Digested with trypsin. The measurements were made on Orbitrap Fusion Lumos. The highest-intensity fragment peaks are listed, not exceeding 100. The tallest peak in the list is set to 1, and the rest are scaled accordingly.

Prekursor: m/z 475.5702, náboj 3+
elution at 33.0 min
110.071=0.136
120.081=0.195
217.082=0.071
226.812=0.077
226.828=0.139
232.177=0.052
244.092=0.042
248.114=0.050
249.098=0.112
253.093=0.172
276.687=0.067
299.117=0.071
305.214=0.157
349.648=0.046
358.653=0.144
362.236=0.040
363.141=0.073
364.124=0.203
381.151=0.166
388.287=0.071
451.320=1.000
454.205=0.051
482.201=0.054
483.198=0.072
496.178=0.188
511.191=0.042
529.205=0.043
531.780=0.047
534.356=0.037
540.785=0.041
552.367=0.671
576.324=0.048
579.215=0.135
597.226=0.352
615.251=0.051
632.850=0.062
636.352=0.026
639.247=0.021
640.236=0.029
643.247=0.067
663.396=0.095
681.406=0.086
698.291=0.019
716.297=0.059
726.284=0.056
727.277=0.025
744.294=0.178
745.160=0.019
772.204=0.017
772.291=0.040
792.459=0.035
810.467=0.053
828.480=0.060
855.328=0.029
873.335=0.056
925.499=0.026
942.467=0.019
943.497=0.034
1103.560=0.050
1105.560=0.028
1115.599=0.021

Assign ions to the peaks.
{"451.320": "y1 +K[+304.2071]", "552.367": "y2 +T", "276.687": "y2^2", "681.406": "y3 +E", "828.480": "y4 +F", "943.497": "y5 +D", "540.785": "y6^2 +H", "217.082": "b2 +TD", "482.201": "b4 +QH", "597.226": "b5 +D", "299.117": "b5^2", "744.294": "b6 +F", "873.335": "b7 +E", "534.356": "y2-18", "663.396": "y3-18", "810.467": "y4-18", "925.499": "y5-18", "531.780": "y6-18^2", "579.215": "b5-18", "726.284": "b6-18", "855.328": "b7-18", "454.205": "a4", "716.297": "a6", "244.092": "internal DQ", "253.093": "internal HD", "381.151": "internal DQH", "496.178": "internal DQHD", "529.205": "internal HDFE", "110.071": "immonium H", "120.081": "immonium F", "305.214": "tag ion"}

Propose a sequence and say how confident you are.
- TDQHDFETK[+304.2071] (prob. 0.99)